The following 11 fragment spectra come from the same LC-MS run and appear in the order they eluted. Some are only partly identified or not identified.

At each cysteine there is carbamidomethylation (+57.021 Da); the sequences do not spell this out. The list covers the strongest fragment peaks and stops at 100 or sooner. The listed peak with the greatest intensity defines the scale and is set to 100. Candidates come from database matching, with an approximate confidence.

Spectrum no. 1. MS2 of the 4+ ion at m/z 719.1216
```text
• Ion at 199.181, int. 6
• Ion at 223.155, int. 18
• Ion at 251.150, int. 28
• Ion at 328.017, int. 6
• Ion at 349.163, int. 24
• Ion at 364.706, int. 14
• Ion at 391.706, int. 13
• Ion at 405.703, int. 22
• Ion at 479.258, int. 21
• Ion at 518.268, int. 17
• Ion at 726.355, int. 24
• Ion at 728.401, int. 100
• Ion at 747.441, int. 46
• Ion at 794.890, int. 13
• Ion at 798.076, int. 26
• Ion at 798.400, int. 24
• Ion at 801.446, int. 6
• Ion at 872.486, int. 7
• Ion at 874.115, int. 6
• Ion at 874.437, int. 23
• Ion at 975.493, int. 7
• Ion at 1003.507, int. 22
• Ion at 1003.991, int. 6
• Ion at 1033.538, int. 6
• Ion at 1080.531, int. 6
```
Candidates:
1) HLDLPHDKVNIHGGACALGHPIGASGAR via the M+3 peak [highly likely, 85%]
2) anything else [less likely, 15%]
Modifications: only the fixed ones
Calculated mass: 2869.4518 Da
Intensity explained: 68%
Protein: Acetyl-CoA acetyltransferase (PP_2215, Q88KS4)
Precursor neutral mass: 2872.457 Da (M+3 peak)
Ions assigned:
518.268: y6
728.401: y8
364.706: y8^2+
726.355: y16^2+
794.890: y17^2+
798.076: y24^3+
874.115: y26^3+
251.150: b2
479.258: b4
1003.507: b19^2+
405.703: b7-H2O^2+
874.437: b16-NH3^2+
223.155: a2

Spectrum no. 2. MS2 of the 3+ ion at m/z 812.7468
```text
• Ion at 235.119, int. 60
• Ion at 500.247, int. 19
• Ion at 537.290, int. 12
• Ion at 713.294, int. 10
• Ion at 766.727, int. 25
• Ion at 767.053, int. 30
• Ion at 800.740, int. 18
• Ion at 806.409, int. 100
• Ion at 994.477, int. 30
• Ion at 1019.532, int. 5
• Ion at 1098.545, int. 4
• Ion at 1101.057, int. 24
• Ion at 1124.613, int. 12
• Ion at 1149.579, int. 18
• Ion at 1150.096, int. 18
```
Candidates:
1) HPYVGDLVHTAFSGSHQDAIRK via the M+1 peak [about even, 60%]
2) anything else [about even, 40%]
Precursor neutral mass: 2435.219 Da (M+1 peak)
Ions assigned:
1098.545: y10
1019.532: y19^2+
1101.057: y20^2+
1149.579: y21^2+
766.727: y21^3+
235.119: b2
806.409: precursor-H2O^3+

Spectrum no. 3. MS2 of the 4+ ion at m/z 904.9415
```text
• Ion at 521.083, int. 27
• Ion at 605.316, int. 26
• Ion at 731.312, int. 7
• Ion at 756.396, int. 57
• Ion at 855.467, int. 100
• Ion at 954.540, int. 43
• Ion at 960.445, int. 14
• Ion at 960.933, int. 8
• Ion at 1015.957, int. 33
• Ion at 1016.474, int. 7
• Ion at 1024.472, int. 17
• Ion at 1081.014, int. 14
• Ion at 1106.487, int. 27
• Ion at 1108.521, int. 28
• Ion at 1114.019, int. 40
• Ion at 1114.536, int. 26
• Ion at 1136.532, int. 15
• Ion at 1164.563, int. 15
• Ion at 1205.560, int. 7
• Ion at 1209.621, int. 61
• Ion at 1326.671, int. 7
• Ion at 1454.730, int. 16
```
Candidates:
1) IRDNGSLVVGDEAQIQLDTGEAQVDNAEYVMHK via the M+2 peak [highly likely, 90%]
Modifications: none
Calculated mass: 3613.7319 Da
Intensity explained: 59%
Protein: LPS-assembly protein LptD (lptD, A5VXJ8)
Precursor neutral mass: 3615.737 Da (M+2 peak)
Ions assigned:
1106.487: y9
1205.560: y10
960.445: y17^2+
1024.472: y18^2+
1081.014: y19^2+
756.396: b7
855.467: b8
954.540: b9
1326.671: b13
1454.730: b14
1015.957: y18-NH3^2+
1136.532: y20-NH3^2+

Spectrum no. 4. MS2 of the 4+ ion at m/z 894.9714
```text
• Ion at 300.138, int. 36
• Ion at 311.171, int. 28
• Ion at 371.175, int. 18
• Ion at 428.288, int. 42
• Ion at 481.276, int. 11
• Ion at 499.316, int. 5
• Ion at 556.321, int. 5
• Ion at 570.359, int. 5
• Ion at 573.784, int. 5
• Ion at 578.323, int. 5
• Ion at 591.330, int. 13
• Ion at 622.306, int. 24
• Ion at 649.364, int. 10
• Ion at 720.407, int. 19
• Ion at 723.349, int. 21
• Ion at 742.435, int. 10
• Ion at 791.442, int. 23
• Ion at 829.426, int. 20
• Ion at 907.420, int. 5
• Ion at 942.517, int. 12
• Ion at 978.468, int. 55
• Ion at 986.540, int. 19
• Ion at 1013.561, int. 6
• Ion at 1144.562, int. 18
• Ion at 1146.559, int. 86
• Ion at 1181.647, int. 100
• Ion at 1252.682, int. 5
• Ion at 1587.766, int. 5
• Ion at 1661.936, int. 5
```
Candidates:
1) TPAAQQFYAPAPM(+15.99)AAAPAAAPVAAAAPAAEATAAAPALK via the M+2 peak [highly likely, 90%]
Modifications: oxidation on M13
Calculated mass: 3573.8290 Da
Intensity explained: 66%
Protein: Biotin carboxyl carrier protein of acetyl-CoA carboxylase (accB, Q88QD5)
Precursor neutral mass: 3575.856 Da (M+2 peak)
Ions assigned:
428.288: y4
499.316: y5
570.359: y6
742.435: y8
942.517: y10
1013.561: y11
1181.647: y13
591.330: y13^2+
1252.682: y14
1661.936: y19
986.540: y23^2+
907.420: b8
978.468: b9
1146.559: b11
311.171: internal AAAP
481.276: internal PVAAAA

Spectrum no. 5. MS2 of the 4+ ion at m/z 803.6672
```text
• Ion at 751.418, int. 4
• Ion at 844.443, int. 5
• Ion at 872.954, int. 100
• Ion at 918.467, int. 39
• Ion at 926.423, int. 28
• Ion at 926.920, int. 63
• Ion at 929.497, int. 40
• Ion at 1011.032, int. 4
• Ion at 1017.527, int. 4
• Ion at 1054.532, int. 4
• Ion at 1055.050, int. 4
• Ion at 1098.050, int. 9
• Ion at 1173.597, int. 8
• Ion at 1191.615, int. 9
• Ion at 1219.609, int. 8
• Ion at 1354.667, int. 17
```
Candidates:
1) VRLTN(+0.98)GFEVSSYIGGEGHNLQEHSVVLIR [more likely than not, 80%]
2) anything else [less likely, 20%]
Precursor neutral mass: 3210.640 Da
Ions assigned:
751.418: y13^2+
844.443: y15^2+
872.954: y16^2+
929.497: y17^2+
1011.032: y18^2+
1054.532: y19^2+
1098.050: y20^2+
918.467: b8
1017.527: b9
1191.615: b11
1354.667: b12
1173.597: b11-H2O

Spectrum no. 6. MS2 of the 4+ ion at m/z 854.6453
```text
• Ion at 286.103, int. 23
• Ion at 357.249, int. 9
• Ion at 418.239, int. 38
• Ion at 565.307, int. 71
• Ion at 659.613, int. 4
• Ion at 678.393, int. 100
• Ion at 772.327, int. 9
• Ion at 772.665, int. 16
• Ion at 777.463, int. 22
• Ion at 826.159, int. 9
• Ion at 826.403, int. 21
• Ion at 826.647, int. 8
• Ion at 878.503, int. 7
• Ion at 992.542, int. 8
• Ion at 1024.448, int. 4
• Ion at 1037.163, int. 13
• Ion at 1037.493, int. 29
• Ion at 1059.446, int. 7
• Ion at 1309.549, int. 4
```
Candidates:
1) DSTPGCTTEGQGFRDQHDAFAAANTVIFGVSR via the M+3 peak [about even, 50%]
2) anything else [about even, 50%]
Precursor neutral mass: 3414.552 Da (M+3 peak)
Ions assigned:
418.239: y4
565.307: y5
678.393: y6
777.463: y7
878.503: y8
992.542: y9
1037.163: y29^3+
286.103: b3-H2O
1309.549: b25-H2O^2+
1037.493: y29^3+ isotope

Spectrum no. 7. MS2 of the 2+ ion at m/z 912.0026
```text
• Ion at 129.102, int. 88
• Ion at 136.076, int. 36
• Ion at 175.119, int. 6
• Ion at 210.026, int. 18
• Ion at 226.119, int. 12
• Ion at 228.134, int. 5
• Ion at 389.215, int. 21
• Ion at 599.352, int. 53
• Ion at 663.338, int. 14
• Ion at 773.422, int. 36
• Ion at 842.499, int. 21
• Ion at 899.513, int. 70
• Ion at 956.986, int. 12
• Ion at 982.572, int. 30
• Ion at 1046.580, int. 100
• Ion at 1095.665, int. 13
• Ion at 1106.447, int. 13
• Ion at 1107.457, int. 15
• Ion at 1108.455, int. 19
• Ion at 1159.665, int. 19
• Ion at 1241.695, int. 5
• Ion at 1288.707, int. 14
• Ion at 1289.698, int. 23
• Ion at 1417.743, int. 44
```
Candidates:
1) IYKEEIFGPVLCVVR via the M+1 peak [almost certain, 99%]
Modifications: only the fixed ones
Calculated mass: 1820.9859 Da
Intensity explained: 56%
Protein: methylmalonate-semialdehyde dehydrogenase (CoA acylating) (mmsA-I, Q88Q97)
Precursor neutral mass: 1821.991 Da (M+1 peak)
Ions assigned:
175.119: y1
842.499: y7
899.513: y8
1046.580: y9
1159.665: y10
1288.707: y11
1417.743: y12
773.422: y13^2+
663.338: b5
1289.698: b11
136.076: immonium Y

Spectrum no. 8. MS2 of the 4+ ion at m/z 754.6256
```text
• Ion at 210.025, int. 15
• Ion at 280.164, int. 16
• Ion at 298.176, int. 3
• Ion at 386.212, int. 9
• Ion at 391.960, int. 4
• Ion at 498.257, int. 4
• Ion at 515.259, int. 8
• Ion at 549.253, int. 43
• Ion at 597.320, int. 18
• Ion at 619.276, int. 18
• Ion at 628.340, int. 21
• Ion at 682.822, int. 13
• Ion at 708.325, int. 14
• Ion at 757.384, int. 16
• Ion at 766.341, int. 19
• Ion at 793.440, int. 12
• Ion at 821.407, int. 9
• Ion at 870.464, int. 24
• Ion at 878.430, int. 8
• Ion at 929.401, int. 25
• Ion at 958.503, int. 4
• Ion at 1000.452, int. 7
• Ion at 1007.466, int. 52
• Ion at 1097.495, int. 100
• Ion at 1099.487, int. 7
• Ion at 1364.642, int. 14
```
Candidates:
1) KTAEDYLGEPVTEAVITVPAYFNDSQR via the M+2 peak [highly likely, 90%]
Modifications: none
Calculated mass: 3012.4716 Da
Intensity explained: 70%
Protein: Chaperone protein DnaK (dnaK, Q88DU2)
Precursor neutral mass: 3014.473 Da (M+2 peak)
Ions assigned:
619.276: y5
766.341: y6
929.401: y7
1000.452: y8
1097.495: y9
549.253: y9^2+
708.325: b6
821.407: b7
878.430: b8
1007.466: b9
280.164: internal PVT-H2O
298.176: internal PVT
498.257: internal PVTEA
597.320: internal PVTEAV

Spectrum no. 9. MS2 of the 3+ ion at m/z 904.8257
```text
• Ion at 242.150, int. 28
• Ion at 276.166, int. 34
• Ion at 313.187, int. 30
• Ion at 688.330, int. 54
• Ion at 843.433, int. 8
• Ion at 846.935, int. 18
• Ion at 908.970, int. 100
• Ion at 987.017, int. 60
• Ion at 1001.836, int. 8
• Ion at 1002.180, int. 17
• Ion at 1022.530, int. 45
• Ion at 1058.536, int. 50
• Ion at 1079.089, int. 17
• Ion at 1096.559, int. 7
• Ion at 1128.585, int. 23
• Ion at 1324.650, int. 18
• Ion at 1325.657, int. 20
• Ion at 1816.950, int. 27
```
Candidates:
1) GALALELAGVPYEETLIKLNQPDTR via the M+1 peak [highly likely, 90%]
Modifications: none
Calculated mass: 2710.4541 Da
Intensity explained: 62%
Protein: Glutathione S-transferase family protein (PP_1347, Q88N68)
Precursor neutral mass: 2711.455 Da (M+1 peak)
Ions assigned:
276.166: y2
843.433: y7
1816.950: y15
908.970: y15^2+
987.017: y17^2+
1022.530: y18^2+
1079.089: y19^2+
242.150: b3
313.187: b4

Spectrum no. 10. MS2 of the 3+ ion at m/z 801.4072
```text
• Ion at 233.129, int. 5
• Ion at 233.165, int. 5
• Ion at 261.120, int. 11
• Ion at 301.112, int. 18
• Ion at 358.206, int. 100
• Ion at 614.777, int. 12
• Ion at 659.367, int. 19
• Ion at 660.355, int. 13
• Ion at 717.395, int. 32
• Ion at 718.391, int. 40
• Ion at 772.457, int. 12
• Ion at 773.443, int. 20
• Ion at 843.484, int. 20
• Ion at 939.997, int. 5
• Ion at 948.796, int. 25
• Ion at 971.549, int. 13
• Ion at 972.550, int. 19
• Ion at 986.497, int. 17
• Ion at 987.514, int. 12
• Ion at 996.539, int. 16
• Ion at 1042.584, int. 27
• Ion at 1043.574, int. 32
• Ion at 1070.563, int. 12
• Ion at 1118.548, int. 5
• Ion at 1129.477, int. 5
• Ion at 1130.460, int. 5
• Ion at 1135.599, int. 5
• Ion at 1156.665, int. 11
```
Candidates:
1) ANDAAGDGTTTATVLAQ(+0.98)AIVNEGLK [about even, 50%]
2) ANDAAGDGTTTATVLAQAIVN(+0.98)EGLK [less likely, 20%]
3) ANDAAGDGTTTATVLAQAIVNEGLK via the M+1 peak [less likely, 10%]
4) anything else [less likely, 20%]
Precursor neutral mass: 2401.200 Da
Ions assigned, taking the likeliest candidate:
659.367: y6
772.457: y7
843.484: y8
972.550: y9
1043.574: y10
1156.665: y11
301.112: b3
1129.477: b13-H2O
1130.460: b13-NH3

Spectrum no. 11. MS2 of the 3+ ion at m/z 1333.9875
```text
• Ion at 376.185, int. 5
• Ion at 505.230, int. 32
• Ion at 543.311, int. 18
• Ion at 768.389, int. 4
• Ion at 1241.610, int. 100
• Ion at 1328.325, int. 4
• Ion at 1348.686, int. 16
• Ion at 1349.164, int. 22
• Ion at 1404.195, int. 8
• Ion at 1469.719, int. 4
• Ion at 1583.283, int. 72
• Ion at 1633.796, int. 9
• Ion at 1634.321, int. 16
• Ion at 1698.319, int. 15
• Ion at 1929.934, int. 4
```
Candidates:
1) DFLEVETPMLQTIPGGAAAKPFETHHNALDMAMFLR via the M+1 peak [highly likely, 85%]
2) anything else [less likely, 15%]
Modifications: none
Calculated mass: 3997.9529 Da
Intensity explained: 80%
Protein: Lysine--tRNA ligase (lysS, Q88MS3)
Precursor neutral mass: 3998.941 Da (M+1 peak)
Ions assigned:
768.389: y6
1929.934: y16
1241.610: y23^2+
1348.686: y25^2+
1583.283: y29^2+
1633.796: y30^2+
1698.319: y31^2+
376.185: b3
505.230: b4
1404.195: y26-NH3^2+

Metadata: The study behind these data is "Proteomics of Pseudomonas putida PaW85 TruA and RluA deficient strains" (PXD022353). The origin of the sample is Pseudomonas putida KT2440. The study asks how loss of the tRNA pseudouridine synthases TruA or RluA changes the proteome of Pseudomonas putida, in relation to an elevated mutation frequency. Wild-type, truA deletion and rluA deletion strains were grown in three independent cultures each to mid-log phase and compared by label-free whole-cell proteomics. Conditions of this sample: strain: PaW85 (KT2440 isogenic); material: whole cells; genotype: truA deletion; medium: M9 glucose + casamino acids; time: mid-log phase. Protein cleavage by trypsin. These spectra were measured on LTQ Orbitrap XL.